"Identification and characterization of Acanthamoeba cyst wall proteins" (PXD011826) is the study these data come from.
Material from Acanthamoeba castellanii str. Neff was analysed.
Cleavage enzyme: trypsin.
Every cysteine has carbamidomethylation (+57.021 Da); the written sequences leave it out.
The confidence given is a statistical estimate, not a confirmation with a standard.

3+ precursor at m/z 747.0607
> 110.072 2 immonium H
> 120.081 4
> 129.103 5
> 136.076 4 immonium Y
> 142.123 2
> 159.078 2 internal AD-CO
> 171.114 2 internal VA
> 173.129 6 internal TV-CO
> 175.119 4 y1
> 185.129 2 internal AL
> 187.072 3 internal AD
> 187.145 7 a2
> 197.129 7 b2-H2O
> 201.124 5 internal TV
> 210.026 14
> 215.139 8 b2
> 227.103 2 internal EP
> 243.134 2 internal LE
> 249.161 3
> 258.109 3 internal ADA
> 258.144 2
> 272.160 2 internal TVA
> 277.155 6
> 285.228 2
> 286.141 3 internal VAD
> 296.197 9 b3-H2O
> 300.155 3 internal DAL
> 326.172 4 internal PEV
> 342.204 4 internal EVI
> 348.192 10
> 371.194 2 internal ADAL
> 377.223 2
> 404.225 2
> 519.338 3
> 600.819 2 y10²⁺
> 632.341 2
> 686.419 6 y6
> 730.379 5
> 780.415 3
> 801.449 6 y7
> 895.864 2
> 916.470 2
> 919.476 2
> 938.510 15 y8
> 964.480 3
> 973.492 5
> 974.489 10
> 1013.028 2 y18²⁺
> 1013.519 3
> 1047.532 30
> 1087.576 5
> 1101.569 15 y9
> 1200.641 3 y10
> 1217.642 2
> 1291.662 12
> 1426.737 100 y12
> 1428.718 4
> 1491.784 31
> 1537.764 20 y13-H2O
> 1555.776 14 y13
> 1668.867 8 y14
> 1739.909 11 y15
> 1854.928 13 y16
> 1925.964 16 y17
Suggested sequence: LTVADALEPEVYHDGEVIIR
Est. probability: 0.99
Runners-up: -
Modified residues: none; Calculated monoisotopic mass: 2238.1532 Da; Precursor error: +3.1 ppm; Backbone bonds with an ion: 13 of 19; Protein: cAMPdependent protein kinase type I-alpha regulatory subunit, putative (ACA1_310810, L8GTK4); Residues: 343-362; Precursor neutral mass: 2238.160 Da